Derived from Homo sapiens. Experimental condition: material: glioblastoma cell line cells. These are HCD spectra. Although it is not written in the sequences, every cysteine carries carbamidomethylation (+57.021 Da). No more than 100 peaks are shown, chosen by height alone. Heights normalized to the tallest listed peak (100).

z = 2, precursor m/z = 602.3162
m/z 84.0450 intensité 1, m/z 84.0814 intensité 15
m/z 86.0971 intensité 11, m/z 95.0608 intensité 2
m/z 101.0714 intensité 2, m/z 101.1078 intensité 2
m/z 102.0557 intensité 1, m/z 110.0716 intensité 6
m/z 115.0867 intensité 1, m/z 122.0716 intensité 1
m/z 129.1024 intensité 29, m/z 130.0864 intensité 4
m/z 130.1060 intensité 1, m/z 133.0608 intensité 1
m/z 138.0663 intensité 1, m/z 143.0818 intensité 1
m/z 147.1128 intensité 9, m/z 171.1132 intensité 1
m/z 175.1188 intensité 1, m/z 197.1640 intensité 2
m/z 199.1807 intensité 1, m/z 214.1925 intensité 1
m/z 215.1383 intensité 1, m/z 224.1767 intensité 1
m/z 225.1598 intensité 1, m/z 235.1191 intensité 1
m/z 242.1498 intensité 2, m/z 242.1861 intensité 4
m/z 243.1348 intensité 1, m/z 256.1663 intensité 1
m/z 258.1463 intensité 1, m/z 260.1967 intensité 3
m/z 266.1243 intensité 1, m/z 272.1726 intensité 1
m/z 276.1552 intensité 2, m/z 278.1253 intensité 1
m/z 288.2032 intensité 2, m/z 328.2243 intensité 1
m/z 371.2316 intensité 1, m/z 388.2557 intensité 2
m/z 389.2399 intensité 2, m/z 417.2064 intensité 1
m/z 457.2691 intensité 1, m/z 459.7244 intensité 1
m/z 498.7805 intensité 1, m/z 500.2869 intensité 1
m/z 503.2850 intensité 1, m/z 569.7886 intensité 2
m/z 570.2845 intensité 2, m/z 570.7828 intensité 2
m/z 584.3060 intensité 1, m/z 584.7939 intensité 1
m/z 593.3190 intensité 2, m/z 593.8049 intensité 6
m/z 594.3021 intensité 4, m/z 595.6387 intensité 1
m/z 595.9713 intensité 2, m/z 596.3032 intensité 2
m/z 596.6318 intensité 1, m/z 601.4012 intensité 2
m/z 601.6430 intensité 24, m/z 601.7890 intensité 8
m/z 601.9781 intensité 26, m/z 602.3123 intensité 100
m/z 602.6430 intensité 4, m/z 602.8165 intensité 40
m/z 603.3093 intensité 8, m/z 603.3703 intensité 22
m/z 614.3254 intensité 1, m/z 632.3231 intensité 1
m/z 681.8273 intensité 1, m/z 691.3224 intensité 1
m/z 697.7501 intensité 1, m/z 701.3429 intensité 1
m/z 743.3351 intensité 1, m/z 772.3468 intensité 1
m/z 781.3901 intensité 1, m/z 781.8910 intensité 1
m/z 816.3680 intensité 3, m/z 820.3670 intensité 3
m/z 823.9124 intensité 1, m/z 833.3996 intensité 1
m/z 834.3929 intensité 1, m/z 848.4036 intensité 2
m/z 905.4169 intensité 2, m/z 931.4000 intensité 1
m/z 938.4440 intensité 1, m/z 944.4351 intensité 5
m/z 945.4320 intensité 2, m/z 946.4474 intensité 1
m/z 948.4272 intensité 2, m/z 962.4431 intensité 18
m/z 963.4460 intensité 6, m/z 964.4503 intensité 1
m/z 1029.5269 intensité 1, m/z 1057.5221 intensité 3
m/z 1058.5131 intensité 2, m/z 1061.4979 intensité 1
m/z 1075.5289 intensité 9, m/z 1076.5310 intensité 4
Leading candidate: KLGGSQ[Deamidated]EDQIK (prob. 0.99)
Formula: C50H86N14O20 | Theoretical neutral mass: 1202.6143 Da | Intensity explained: 66% | Bonds covered: 9 of 10 | Organism: Homo sapiens | Observed mass: 1202.618 Da | Stretches of unproven order: S5-Q6
Peak assignments: 84.0450: imm. E-H2O, 84.0814: imm. K-NH3, 86.0971: imm. L/I, 101.0714: imm. Q, 101.1078: a1, 102.0557: imm. E, 129.1024: y1-H2O, 130.0864: y1-NH3, 130.1060: y1-H2O isotope, 147.1128: y1, 171.1132: internal LG, 214.1925: a2, 224.1767: b2-H2O, 225.1598: b2-NH3, 242.1498: internal QI, 242.1861: b2, 260.1967: y2, 371.2316: y3-NH3, 388.2557: y3, 503.2850: y4, 593.3190: p-H2O++, 593.8049: p-NH3++, 594.3021: p-NH3++ isotope, 602.3123: p++, 602.8165: p++ isotope, 614.3254: y5-H2O, 632.3231: y5, 701.3429: b7, 816.3680: b8, 848.4036: y7, 905.4169: y8, 944.4351: b9, 945.4320: b9 isotope, 962.4431: y9, 963.4460: y9 isotope, 964.4503: y9 2nd isotope, 1029.5269: a10, 1057.5221: b10, 1075.5289: y10, 1076.5310: y10 isotope